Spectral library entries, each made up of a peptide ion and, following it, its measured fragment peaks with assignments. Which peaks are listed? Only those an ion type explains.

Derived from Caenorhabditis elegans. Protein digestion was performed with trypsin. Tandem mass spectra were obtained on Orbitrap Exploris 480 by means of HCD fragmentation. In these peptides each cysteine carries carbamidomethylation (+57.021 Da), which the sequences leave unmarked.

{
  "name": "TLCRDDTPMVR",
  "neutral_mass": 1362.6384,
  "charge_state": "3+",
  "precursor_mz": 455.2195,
  "mass_to_charge": [133.042, 158.092, 175.118, 187.143, 197.127, 215.138, 229.099, 251.643, 274.187, 405.226, 502.279, 547.190, 566.253, 566.747, 575.258, 603.324, 631.802, 862.366],
  "h": [4, 7, 34, 94, 10, 14, 5, 26, 7, 16, 56, 19, 10, 9, 100, 9, 25, 5],
  "label": ["C(cam) immonium", "y1-NH3", "y1", "a2", "b2-H2O", "b2", "internal PM", "y4^2", "y2", "y3", "y4", "internal CRDD", "y9-H2O^2", "y9-NH3^2", "y9^2", "y5", "y10^2", "b7"]
}
Match confidence: 99%

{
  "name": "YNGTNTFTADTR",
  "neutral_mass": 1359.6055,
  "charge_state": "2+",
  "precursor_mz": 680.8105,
  "mass_to_charge": [120.080, 136.075, 172.070, 175.118, 198.087, 216.097, 250.116, 255.108, 261.087, 273.118, 276.165, 278.112, 335.135, 374.164, 462.228, 563.275, 671.807, 710.341, 811.391, 908.409, 925.434, 1026.476, 1065.489, 1083.501, 1197.545],
  "h": [4, 100, 3, 12, 3, 6, 8, 4, 15, 4, 74, 30, 10, 3, 12, 44, 8, 45, 29, 10, 46, 15, 7, 58, 8],
  "label": ["F immonium", "Y immonium", "internal NG", "y1", "internal TN-H2O", "internal TN", "a2", "internal NGT-H2O", "b2-NH3", "internal NGT", "y2", "b2", "b3", "y3-NH3", "y4", "y5", "parent-H2O^2", "y6", "y7", "y8-NH3", "y8", "y9", "y10-H2O", "y10", "y11"]
}
Match confidence: 99%